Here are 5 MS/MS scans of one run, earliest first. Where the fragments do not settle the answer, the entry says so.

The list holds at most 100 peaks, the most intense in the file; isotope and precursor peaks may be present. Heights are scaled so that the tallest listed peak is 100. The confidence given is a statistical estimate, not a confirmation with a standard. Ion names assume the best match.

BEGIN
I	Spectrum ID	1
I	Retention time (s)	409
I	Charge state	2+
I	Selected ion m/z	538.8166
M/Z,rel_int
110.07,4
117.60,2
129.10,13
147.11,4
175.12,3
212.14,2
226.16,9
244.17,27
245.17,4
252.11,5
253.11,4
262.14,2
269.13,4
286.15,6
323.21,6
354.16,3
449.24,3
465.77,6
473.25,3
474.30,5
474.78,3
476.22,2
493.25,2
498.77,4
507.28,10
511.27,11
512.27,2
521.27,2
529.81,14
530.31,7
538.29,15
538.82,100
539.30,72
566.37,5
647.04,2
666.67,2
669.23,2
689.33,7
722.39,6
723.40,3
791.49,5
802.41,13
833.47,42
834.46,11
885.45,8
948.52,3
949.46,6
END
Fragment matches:
y1 147.11
y2 244.17
y5 566.37
y7 791.49
y8^2+ 474.30
b2 286.15
b4 511.27
b7 833.47
b8^2+ 465.77
y1-18 129.10
y2-18 226.16
b2-17 269.13
b4-18 493.25
precursor-18^2+ 529.81
precursor^2+ 538.82
internal PPK 323.21
y2 13C 245.17
b4 13C 512.27
b7 13C 834.46
Ranked matches: {"ERPQPPKPK": "80%"}

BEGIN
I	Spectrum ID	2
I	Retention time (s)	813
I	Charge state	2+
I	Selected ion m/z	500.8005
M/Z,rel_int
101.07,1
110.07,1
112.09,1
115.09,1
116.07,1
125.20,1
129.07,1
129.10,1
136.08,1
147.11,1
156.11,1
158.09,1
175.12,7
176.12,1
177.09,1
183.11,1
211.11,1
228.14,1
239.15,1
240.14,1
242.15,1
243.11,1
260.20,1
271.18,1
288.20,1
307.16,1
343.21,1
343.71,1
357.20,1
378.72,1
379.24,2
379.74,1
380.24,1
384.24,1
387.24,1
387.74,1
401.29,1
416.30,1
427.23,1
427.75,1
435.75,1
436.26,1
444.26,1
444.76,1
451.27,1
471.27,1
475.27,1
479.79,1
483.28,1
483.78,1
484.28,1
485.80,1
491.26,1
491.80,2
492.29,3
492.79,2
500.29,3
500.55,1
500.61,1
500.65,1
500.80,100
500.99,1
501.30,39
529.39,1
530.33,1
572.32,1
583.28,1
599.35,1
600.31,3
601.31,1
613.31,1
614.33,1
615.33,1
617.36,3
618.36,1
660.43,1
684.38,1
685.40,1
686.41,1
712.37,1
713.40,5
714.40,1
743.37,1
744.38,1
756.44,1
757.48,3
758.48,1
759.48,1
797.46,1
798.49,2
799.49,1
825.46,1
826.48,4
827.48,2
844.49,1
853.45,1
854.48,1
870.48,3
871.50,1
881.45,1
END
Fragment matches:
y1 175.12
y2 288.20
y3 401.29
y4 530.33
y5 617.36
y6^2+ 387.24
y7^2+ 444.26
b2 228.14
b3 384.24
b4 471.27
b5 600.31
b6 713.40
b6^2+ 357.20
b7 826.48
y1-17 158.09
y2-17 271.18
y5-18 599.35
y6-17 756.44
y6-17^2+ 378.72
y7-17 870.48
y7-17^2+ 435.75
b2-17 211.11
b5-17 583.28
a5 572.32
a6 685.40
a7 798.49
precursor-18^2+ 491.80
precursor-17^2+ 492.29
precursor^2+ 500.80
R-17 immonium 112.09
y1 13C 176.12
y6^2+ 13C 387.74
y7^2+ 13C 444.76
precursor-17^2+ 13C 492.79
precursor^2+ 13C 501.30
b5 13C 601.31
y5 13C 618.36
a6 13C 686.41
b6 13C 714.40
a7 13C 799.49
b7 13C 827.48
Ranked matches: {"LNRSELIR": "98%"}
Mods: none
Chemical formula: C42H77N15O13
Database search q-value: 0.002

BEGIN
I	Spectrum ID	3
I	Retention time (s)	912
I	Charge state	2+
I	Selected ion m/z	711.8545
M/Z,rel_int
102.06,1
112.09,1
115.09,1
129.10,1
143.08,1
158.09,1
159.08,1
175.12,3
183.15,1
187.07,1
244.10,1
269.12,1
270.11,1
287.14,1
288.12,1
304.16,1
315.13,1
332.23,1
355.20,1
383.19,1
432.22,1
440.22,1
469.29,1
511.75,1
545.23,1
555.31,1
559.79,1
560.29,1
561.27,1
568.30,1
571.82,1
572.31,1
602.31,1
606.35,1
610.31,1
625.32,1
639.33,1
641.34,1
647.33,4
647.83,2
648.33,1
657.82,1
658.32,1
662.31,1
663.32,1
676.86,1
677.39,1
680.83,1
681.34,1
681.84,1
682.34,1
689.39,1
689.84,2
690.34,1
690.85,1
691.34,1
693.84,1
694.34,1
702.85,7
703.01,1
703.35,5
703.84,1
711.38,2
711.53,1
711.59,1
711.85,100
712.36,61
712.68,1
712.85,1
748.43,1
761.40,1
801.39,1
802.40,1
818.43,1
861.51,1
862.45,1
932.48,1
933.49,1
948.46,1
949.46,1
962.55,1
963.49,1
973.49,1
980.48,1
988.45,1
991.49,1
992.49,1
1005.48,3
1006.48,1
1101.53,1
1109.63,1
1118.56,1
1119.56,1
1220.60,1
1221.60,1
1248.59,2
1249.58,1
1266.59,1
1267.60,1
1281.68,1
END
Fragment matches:
y1 175.12
y3 432.22
y4 561.27
b8 862.45
b9 991.49
b11 1248.59
y1-17 158.09
a9 963.49
a11 1220.60
precursor-18^2+ 702.85
precursor^2+ 711.85
E immonium 102.06
R-17 immonium 112.09
precursor-18^2+ 13C 703.35
precursor^2+ 13C 712.36
b9 13C 992.49
a11 13C 1221.60
Ranked matches: {"RAFGTLSEEEQR": "15%", "RAFGTLSEEQER": "10%"}
Two adjacent residues could be the other way round.

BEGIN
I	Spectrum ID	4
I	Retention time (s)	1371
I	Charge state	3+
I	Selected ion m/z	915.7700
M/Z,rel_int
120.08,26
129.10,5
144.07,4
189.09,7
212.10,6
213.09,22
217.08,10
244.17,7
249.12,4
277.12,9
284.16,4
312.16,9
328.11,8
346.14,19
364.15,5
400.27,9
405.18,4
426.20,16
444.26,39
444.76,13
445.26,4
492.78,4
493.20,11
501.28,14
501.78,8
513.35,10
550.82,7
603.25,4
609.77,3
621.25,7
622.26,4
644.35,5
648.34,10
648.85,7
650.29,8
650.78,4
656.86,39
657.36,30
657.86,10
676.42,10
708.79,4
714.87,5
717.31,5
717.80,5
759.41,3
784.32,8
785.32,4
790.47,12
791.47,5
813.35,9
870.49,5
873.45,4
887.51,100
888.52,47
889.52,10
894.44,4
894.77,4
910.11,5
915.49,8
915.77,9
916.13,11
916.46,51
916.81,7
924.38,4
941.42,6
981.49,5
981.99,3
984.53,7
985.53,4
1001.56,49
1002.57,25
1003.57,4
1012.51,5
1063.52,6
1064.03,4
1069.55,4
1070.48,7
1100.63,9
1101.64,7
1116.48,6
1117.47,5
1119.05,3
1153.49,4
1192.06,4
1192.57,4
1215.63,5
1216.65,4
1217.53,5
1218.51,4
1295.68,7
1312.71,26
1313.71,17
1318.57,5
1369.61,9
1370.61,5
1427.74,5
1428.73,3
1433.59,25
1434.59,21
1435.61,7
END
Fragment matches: no ion series assigned
Ranked matches: no peptide assigned

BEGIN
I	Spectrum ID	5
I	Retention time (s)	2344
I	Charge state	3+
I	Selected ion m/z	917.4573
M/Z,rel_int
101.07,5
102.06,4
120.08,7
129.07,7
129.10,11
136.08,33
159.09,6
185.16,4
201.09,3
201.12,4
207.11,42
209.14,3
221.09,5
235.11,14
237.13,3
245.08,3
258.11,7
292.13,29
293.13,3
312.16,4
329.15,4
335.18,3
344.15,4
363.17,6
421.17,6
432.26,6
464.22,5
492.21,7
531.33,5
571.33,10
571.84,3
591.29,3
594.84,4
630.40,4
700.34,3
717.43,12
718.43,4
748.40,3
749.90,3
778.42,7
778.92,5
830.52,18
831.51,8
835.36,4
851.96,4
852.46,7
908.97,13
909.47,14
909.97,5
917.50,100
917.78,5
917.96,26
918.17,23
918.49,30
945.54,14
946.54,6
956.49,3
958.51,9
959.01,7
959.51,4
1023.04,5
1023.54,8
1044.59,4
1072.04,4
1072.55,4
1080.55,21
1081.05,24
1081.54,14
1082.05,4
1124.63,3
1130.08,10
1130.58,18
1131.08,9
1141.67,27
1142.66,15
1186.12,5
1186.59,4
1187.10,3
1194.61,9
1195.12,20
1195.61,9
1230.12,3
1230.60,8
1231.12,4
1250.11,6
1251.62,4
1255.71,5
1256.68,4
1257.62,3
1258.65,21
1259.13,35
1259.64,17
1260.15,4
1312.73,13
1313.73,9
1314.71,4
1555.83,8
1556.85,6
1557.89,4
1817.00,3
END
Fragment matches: no ion series assigned
Ranked matches: no confident match

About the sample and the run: The specimen is from Desulfofundulus sp. TPOSR. Recorded for this sample: strain: TPOSR (DSM 110707); genome: GCF_011393055.1; material: cells; treatment: lactate (20 mM) as electron donor; time: mid-exponential phase. Proteins were cut into peptides with trypsin. MS2 spectra: HCD, acquired on Orbitrap Exploris 480.